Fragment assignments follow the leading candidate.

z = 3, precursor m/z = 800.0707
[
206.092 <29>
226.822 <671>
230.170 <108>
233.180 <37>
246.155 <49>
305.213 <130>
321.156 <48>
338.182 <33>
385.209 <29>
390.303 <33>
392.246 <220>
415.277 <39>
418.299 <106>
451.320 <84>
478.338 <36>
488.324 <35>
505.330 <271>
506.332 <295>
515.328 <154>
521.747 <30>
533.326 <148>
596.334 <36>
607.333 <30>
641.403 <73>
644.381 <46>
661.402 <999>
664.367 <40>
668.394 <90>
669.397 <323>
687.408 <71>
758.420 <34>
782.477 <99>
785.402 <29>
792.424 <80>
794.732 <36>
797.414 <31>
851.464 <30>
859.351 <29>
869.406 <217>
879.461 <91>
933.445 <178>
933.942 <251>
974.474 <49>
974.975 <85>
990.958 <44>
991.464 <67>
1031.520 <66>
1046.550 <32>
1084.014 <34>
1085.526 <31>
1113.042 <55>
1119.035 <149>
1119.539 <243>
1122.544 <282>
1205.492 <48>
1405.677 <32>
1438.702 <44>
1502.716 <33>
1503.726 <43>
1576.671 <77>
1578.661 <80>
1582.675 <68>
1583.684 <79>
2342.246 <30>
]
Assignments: y2 at 338.182, y5 at 661.402, y15++ at 933.445, y16++ at 990.958, b1 at 418.299, b2 at 533.326, b3 at 664.367, b4 at 792.424, b5 at 879.461, b12++ at 869.406, b14++ at 974.474, y2-NH3 at 321.156, y5-NH3 at 644.381, y6-H2O at 758.420, y8-NH3 at 1046.550, y11-NH3 at 1405.677, y12-NH3 at 1502.716, a1 at 390.303, a2 at 505.330, a5 at 851.464, intact tag at 305.213, y15++ isotope at 933.942, b14++ isotope at 974.975, y16++ isotope at 991.464, y12-NH3 isotope at 1503.726
Leading candidate: (+304.21)-IDMQSPNMNMRDPLLYR
Posterior probability: 99%
Chemical formula: C96[13C]7H169N27[15N]2O30S3
Theoretical neutral mass: 2397.1928 Da
Matched intensity: 44%
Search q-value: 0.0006
From protein: Glutamine--tRNA ligase (glnS, Q6MN89)
Position in protein: 186-202
Protein's organism: Bdellovibrio bacteriovorus
Measured neutral mass: 2397.190 Da
Residues whose order the peaks leave open: P6-D12, P13-L14, Y16-R17

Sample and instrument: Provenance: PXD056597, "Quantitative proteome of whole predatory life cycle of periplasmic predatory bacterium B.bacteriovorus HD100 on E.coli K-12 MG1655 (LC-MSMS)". organism=Bdellovibrio bacteriovorus HD100. Experimental condition: strain: HD100 and K-12 MG1655; material: cell pellet; genotype: wild type; medium: Ca/HEPES buffer. The proteins had been digested by trypsin. Analysis was carried out on Orbitrap Fusion Lumos.